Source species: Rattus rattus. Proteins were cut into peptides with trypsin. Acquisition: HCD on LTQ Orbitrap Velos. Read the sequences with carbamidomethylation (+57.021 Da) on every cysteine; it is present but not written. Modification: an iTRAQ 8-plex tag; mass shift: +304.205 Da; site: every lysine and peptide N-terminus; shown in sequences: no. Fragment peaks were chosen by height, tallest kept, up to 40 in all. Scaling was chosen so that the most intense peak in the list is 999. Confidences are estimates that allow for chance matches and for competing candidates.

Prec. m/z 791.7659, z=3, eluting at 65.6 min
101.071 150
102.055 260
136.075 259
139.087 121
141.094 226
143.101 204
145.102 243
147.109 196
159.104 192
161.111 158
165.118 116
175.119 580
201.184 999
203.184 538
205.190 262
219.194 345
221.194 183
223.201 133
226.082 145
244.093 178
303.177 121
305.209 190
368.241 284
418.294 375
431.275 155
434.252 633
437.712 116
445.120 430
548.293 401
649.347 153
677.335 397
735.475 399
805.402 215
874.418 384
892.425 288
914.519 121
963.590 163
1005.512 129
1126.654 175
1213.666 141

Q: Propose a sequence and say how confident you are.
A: ENEQSLLEYLDKQR [secure]

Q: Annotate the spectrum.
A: 175.12: y1, 303.18: y2, 735.48: y3, 368.24: y3^2+, 963.59: y5, 1126.65: y6, 434.25: b1, 548.29: b2, 677.34: b3, 805.40: b4, 892.43: b5, 1005.51: b6, 874.42: b5-H2O, 649.35: a3, 226.08: NE-H2O internal, 244.09: NE internal, 101.07: imm. Q, 102.06: imm. E, 136.08: imm. Y, 305.21: cleaved tag

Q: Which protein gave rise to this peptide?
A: DNA mismatch repair protein (Msh6, D4A0U9, Rattus norvegicus), residues 1026 to 1039.

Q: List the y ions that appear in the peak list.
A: y1, y2, y3, y5 and y6.